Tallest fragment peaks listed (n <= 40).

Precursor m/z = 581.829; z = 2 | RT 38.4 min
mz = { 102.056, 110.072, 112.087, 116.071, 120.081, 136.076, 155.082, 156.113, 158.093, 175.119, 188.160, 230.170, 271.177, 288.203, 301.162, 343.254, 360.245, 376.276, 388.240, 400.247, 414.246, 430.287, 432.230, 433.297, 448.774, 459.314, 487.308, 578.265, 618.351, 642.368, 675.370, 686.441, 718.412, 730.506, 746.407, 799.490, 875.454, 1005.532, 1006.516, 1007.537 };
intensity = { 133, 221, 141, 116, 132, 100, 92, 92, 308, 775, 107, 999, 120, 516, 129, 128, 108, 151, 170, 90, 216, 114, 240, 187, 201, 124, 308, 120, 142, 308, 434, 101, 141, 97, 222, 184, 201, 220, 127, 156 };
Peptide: [TMT6plex]-QM[Oxidation]LQEIR, 85%; [TMT6plex]-QIM[Oxidation]EQLR, 10%
Another sequence also explains some of the peaks.
Theoretical neutral mass: 1161.6379 Da
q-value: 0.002
Species: Mus musculus
Observed mass: 1161.643 Da
Order not shown by the fragments: Q1-L3
Matched peaks for the leading candidate:
102.056  imm. E
112.087  imm. R-NH3
158.093  y1-NH3
175.119  y1
230.170  tag ion
271.177  y2-NH3
288.203  y2
618.351  b3
718.412  a4
746.407  b4
875.454  b5

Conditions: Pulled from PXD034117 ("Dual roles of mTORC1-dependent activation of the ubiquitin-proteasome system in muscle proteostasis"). Material from Mus musculus was analysed. Sample details: material: skeletal muscle. The enzyme used for digestion was trypsin. Note that the instrument was Q Exactive HF.